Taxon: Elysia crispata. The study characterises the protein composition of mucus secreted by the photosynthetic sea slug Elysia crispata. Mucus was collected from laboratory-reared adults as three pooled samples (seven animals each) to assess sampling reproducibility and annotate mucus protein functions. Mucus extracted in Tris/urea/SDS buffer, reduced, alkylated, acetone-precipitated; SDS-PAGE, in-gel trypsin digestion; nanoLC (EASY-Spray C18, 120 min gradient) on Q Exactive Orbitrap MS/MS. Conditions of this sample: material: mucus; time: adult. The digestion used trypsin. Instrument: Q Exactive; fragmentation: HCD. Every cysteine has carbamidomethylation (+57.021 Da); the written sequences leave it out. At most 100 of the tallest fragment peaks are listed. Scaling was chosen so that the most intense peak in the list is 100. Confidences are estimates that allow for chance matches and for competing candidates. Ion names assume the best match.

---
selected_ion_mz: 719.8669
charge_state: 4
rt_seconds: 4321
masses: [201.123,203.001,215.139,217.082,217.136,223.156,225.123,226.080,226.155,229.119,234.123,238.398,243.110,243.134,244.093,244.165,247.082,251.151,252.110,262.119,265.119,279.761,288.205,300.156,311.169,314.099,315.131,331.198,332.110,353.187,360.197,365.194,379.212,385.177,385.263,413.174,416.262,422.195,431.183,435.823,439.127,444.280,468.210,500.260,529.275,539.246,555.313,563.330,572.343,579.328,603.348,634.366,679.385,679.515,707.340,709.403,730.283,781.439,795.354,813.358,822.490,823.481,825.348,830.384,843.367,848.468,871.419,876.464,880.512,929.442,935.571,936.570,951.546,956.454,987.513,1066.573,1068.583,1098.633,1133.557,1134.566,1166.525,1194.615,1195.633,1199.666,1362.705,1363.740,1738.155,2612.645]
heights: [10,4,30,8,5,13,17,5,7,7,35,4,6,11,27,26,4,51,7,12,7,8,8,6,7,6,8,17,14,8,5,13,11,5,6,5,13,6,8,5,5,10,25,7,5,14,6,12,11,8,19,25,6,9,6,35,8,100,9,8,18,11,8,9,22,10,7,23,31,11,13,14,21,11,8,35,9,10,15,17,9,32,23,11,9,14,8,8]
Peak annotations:
| m/z | ion |
|---|---|
| 244.17 | y2 |
| 331.20 | y3 |
| 444.28 | y4 |
| 572.34 | y5 |
| 709.40 | y6 |
| 822.49 | y7 |
| 935.57 | y8 |
| 1098.63 | y9 |
| 1199.67 | y10 |
| 251.15 | b2 |
| 365.19 | b3 |
| 300.16 | b5++ |
| 843.37 | b7 |
| 956.45 | b8 |
| 226.16 | y2-H2O |
| 555.31 | y5-NH3 |
| 825.35 | b7-H2O |
| 413.17 | b7-H2O++ |
| 830.38 | b14-H2O++ |
| 223.16 | a2 |
| 314.10 | int SED-H2O |
| 332.11 | int SED |
| 379.21 | int LHQ |
| 936.57 | y8 isotope |
Top hit: IHNFSEDIKDSEVYTYLLHQISPK (prob. 99%)
PTMs: none
Molecular formula: C131H198N32O41
Mass error: -0.3 ppm
Measured neutral mass: 2875.438 Da
Stretches of unproven order: I1-H2, F4-S5, E6-D7, K9-Y14, P23-K24
Probably mixed in: ELGADAVFAFQLR (2+), giving b2 243.13, y2 288.21, y3 416.26, y4 563.33, y5 634.37, y6 781.44, y7 880.51, y8 951.55, y9 1066.57